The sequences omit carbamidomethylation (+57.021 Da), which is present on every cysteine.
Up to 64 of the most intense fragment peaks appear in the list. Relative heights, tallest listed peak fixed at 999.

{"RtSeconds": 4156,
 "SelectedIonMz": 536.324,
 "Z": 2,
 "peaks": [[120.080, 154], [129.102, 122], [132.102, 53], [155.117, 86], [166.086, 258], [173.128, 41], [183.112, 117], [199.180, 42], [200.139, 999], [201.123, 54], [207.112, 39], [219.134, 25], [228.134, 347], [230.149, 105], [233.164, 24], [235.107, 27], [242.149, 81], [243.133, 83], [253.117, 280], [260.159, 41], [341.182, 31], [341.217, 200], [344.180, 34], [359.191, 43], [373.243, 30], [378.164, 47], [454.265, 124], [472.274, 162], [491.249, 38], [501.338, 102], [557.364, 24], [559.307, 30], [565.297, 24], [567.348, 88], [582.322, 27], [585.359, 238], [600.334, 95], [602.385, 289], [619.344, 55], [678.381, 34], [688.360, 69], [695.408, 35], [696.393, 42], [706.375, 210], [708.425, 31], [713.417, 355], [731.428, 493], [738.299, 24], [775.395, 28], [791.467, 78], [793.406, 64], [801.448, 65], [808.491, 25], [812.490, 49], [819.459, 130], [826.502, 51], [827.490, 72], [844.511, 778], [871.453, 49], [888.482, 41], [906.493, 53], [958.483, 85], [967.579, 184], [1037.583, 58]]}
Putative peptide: NLLETKLQL, firm
Elemental formula: C48H86N12O15
Calculated monoisotopic mass: 1070.6336 Da
Backbone bonds with an ion: 7 of 8
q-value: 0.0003
Protein match: Protein PAT1 homolog 1 (PATL1, Q86TB9)
Stretches of unproven order: N1-L2
Fragment assignments:
mz,ion
132.102,y1
260.159,y2
373.243,y3
501.338,y4
602.385,y5
731.428,y6
844.511,y7
228.134,b2
341.217,b3
812.490,b7
242.149,y2-H2O
243.133,y2-NH3
585.359,y5-NH3
713.417,y6-H2O
826.502,y7-H2O
827.490,y7-NH3
200.139,a2
230.149,internal TK
341.182,internal ETK-H2O
344.180,internal LET
359.191,internal ETK
472.274,internal LETK
Probable second peptide in the scan: LSKTEFLSF [z=2] - y1 166.086, b2 201.123, y2 253.117, b5 559.307, b6 706.375, b7 819.459, y7 871.453, b8 906.493, y8 958.483

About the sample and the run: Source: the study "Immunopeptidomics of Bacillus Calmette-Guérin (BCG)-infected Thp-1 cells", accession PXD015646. Sample conditions: organism: Homo sapiens infected with Mycobacterium bovis BCG; strain: THP-1; material: macrophage-like cells (PMA-differentiated); treatment: infection with BCG-GFP; extract: HLA class I-bound peptides (W6/32 immunoprecipitation); fraction: pooled odd HPLC fractions. Protease digestion: not performed. Note that the instrument was Orbitrap Fusion Lumos.